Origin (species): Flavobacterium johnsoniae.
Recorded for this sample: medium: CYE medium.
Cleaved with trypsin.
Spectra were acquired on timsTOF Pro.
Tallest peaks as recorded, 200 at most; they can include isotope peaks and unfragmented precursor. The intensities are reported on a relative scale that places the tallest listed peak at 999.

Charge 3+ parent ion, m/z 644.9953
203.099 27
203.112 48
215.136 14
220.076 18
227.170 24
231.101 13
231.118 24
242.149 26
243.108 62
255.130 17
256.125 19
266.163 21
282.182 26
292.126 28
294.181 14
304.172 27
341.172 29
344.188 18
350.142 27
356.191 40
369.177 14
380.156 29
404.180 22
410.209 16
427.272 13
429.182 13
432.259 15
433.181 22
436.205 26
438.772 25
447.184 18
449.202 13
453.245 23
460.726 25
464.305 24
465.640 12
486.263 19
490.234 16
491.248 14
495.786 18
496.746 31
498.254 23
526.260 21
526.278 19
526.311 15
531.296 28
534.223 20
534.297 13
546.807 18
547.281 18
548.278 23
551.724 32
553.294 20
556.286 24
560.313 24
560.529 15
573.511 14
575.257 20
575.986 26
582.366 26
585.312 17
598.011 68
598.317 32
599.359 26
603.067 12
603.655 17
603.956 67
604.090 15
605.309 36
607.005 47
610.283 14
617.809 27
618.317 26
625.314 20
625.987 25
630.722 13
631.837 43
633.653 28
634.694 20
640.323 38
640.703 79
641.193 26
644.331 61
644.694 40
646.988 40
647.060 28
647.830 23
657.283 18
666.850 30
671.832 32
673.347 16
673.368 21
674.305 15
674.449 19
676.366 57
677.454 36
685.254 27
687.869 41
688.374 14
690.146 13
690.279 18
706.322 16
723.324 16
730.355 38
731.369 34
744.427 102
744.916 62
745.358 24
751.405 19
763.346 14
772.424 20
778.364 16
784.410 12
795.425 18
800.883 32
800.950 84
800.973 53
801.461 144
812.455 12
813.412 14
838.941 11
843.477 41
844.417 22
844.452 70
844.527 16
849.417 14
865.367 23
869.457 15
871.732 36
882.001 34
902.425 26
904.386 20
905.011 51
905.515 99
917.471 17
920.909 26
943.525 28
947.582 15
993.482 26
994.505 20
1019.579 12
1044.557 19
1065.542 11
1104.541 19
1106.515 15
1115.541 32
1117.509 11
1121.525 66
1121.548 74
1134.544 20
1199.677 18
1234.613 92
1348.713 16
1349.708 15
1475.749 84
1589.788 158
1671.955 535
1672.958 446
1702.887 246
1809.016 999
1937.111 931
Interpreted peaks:
203.10	a2+
496.75	y9++
617.81	y11++
706.32	y6+
795.43	b7-NH3+
849.42	b15-H2O++
1121.53	y10+
1234.61	y11+
1475.75	y13+
1589.79	y14+
1702.89	y15+
Candidate sequences: {"TEINQLIETGKTEEEAK": "good, 90%"}
Modifications: none | Formula: C81H137N21O33 | Error: -2.4 ppm | Source protein: Arginine--tRNA ligase (argS, A5FND6) | Position in protein: 207-223 | Organism: Flavobacterium johnsoniae | Order not shown by the fragments: T1-E2, Q5-L6, T9-K11, T12-K17